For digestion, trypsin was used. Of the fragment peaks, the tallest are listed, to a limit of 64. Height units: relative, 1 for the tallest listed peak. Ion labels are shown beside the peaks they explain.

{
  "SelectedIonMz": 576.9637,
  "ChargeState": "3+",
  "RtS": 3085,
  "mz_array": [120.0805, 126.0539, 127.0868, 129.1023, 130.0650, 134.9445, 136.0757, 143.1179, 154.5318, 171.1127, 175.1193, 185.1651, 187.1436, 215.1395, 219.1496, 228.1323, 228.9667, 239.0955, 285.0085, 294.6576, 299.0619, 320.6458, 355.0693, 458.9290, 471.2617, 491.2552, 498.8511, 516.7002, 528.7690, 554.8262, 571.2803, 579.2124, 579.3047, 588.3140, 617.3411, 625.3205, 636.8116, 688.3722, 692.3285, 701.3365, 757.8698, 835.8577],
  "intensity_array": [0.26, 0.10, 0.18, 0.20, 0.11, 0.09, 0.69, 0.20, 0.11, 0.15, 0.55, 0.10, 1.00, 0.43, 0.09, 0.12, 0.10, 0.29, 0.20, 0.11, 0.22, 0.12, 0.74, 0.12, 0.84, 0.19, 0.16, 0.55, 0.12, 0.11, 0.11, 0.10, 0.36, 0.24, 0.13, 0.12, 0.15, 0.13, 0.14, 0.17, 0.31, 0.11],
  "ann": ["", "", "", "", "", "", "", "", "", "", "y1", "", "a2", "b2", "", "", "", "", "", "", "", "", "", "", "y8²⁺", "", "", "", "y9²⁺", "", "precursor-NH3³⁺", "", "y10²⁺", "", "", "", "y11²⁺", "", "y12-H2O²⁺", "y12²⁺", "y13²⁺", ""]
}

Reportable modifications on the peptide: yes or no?
Yes, report deamidation on N7.

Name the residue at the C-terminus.
Arginine (R).

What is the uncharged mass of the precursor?
Using (m/z − 1.00728) × 3, the mass is 1727.869 Da.

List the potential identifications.
TLIEDTN[+0.9840]GRPDLVER
Certainty: confident, 98%

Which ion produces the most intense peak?
m/z 187.1436 represents a2, namely the first 2 residues (TL), charge 1+, minus CO.

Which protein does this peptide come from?
ubiquitinyl hydrolase 1 (PTSG_11701, F2TZU7, Salpingoeca rosetta), residues 787 to 801.

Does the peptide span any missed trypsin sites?
Zero.

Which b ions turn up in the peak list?
b2.